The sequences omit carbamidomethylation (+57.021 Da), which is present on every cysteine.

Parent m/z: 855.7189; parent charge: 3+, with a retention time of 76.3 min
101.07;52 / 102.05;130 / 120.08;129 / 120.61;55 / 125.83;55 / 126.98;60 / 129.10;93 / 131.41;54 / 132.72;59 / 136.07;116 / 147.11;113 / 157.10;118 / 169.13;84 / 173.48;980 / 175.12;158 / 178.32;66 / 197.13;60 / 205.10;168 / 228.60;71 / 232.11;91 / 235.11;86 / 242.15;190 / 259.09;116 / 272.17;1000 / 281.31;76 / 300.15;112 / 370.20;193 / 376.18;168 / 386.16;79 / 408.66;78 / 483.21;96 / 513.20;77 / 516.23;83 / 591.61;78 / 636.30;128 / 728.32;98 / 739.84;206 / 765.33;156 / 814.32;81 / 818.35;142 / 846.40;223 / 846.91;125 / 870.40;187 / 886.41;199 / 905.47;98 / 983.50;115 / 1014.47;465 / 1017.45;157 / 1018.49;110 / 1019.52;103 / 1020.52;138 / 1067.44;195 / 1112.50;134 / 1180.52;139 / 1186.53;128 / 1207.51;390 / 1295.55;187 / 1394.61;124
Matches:
1) IQQLEEELEEEQGNMEM[Oxidation]INDK (highly likely, 90%)
Modifications: oxidation on M17
Theoretical neutral mass: 2564.1258 Da
Matched intensity: 19%
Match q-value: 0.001
Protein's organism: Labeo rohita
Order taken from the database: I1-Q2, L4-E7, E9-Q12, G13-M15, M17-I18, N19-D20
What each peak is: 101.07 [Q immonium], 102.05 [E immonium], 129.10 [y1-H2O+], 147.11 [y1+], 242.15 [b2+], 370.20 [b3+], 376.18 [y3+], 636.30 [y5+], 765.33 [y6+], 870.40 [b7+], 983.50 [b8+], 1067.44 [y9+]

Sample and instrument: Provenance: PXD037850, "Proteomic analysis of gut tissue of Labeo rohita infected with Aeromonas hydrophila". The sample is from Labeo rohita. The sample: material: intestine tissue; treatment: vehicle (PBS injection); time: 48 hours post infection. Enzymatic digestion was performed using trypsin. Instrument used: Orbitrap Fusion. Fragmentation used: HCD.